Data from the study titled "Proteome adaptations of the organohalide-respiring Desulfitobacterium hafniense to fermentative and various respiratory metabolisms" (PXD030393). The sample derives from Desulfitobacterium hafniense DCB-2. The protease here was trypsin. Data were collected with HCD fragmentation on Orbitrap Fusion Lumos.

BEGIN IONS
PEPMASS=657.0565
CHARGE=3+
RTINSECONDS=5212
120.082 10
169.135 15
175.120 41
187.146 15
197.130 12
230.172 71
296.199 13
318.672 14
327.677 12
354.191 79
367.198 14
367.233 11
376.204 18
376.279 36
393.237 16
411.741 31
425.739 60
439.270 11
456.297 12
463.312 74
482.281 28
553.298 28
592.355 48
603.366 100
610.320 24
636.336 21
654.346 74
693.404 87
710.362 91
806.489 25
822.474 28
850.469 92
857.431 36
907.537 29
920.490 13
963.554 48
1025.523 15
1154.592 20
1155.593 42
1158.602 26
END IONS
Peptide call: [+229.1629]-HGETPVLVTLTESK[+229.1629], very strong, 99%
PTMs: a TMT 6/10/11-plex tag on the N-terminus and a TMT 6/10/11-plex tag on K14; Calculated mass: 1968.1297 Da; Bonds covered: 12 of 13; Taxon: Desulfitobacterium hafniense; Peptide ends: one end was not made by the enzyme
Matched peaks: 376.279 [y1 +K[+229.1629]] | 463.312 [y2 +S] | 592.355 [y3 +E] | 693.404 [y4 +T] | 806.489 [y5 +L] | 907.537 [y6 +T] | 367.233 [b1 +[+229.1629]-H] | 553.298 [b3 +GE] | 654.346 [b4 +T] | 327.677 [b4 2+] | 376.204 [b5 2+ +P] | 850.469 [b6 +V] | 425.739 [b6 2+] | 963.554 [b7 +L] | 482.281 [b7 2+] | 636.336 [b4-H2O] | 318.672 [b4-H2O 2+] | 367.198 [b5-H2O 2+] | 822.474 [a6] | 169.135 [internal-PV-CO] | 197.130 [internal-PV] | 230.172 [whole tag]